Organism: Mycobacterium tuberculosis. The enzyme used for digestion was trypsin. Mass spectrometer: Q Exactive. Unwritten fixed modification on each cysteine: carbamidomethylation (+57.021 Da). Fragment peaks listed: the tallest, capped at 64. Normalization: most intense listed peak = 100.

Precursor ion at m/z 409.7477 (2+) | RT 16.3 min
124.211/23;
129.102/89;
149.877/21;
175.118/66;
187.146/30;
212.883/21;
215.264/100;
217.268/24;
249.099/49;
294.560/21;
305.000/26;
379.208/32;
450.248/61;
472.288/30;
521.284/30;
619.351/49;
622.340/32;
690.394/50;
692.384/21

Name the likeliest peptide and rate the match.
KAFSPIR
Match probability: 0.99
Other possibilities: none close

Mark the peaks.
175.118 y1
472.288 y4
619.351 y5
690.394 y6